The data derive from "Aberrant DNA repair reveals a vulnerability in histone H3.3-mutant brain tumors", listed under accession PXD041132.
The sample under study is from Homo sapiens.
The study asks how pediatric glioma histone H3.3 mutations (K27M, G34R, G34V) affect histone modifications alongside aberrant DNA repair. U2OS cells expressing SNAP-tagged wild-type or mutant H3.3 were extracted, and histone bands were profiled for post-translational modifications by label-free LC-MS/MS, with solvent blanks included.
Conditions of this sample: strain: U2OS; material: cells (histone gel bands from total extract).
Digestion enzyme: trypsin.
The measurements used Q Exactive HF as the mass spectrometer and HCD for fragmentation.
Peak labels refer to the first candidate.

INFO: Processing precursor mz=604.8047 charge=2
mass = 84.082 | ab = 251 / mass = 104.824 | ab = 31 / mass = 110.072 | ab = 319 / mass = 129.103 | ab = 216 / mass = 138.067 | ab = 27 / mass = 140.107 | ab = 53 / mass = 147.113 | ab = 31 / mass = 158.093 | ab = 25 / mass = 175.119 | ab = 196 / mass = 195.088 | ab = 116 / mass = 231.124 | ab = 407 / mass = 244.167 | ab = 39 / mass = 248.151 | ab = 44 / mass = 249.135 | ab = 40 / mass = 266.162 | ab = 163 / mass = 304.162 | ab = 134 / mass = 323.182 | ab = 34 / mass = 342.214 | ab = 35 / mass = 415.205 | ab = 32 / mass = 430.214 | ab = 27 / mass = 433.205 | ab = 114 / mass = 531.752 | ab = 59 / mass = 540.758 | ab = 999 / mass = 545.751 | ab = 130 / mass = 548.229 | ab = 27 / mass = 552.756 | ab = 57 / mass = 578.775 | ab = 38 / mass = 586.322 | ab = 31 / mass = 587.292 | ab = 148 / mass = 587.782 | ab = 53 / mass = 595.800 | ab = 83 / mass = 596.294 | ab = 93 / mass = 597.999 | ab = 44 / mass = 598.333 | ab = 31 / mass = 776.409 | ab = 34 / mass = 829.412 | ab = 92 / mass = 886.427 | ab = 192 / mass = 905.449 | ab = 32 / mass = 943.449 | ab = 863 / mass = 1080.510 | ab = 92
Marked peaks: y1 +R at 175.119, y2 +E at 304.162, y3 +E at 433.205, y4 +D at 548.229, y6 +PK[+56.0262] at 829.412, y6++ at 415.205, y7 +G at 886.427, y8 +G at 943.449, y9 +H at 1080.510, y9++ at 540.758, b2 +KH at 266.162, b3 +G at 323.182, b7 at 776.409, b8 +E at 905.449, y1-NH3 at 158.093, y9-H2O++ at 531.752, b2-H2O at 248.151, b2-NH3 at 249.135, prec-H2O++ at 595.800, prec-NH3++ at 596.294, int(HG) at 195.088, Imm-K-NH3 at 84.082, Imm-H at 110.072
First choice: KHGGPK[+56.0262]DEER
Probability correct: 85%
Formula: C50H81N17O18; Calculated monoisotopic mass: 1207.5945 Da; Bonds covered: 8 of 9; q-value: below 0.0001; Organism: Homo sapiens; Observed mass: 1207.595 Da; Residues whose order the peaks leave open: P5-K6